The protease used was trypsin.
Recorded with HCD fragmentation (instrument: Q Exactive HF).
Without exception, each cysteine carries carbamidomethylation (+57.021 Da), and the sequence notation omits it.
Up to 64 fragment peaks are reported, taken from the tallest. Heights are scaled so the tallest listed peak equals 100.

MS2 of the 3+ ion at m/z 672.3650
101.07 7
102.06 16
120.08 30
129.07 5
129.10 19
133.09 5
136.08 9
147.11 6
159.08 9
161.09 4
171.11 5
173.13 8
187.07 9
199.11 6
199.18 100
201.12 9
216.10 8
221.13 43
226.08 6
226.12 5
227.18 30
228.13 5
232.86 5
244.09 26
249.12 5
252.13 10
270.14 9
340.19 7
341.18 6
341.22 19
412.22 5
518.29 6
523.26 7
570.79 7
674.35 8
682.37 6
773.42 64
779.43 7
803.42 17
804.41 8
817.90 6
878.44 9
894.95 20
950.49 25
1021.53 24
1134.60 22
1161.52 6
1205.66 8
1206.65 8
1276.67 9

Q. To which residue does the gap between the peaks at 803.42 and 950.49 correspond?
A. Spacing 147.07 -> phenylalanine (F), residue mass 147.07.

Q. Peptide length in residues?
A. It has 19 residues.

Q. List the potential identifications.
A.
  IINEPTAAALAFGLDKNEK (99%)

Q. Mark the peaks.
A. 102.06 is imm(E) | 120.08 is imm(F) | 129.10 is y1-H2O | 147.11 is y1 | 171.11 is internal GL | 199.11 is internal PT | 199.18 is a2 | 216.10 is internal NE-CO | 226.08 is internal NE-H2O | 227.18 is b2 | 228.13 is internal IN | 244.09 is internal NE | 252.13 is internal PTA-H2O | 270.14 is internal PTA | 341.18 is internal PTAA | 341.22 is b3 | 412.22 is internal PTAAA | 518.29 is y4 | 773.42 is y15^2 | 803.42 is y7 | 894.95 is y17^2 | 950.49 is y8 | 1021.53 is y9 | 1134.60 is y10 | 1205.66 is y11 | 1206.65 is y11 iso1

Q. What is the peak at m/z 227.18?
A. m/z 227.18 is due to b2, that is, the first 2 residues (II), charge 1+.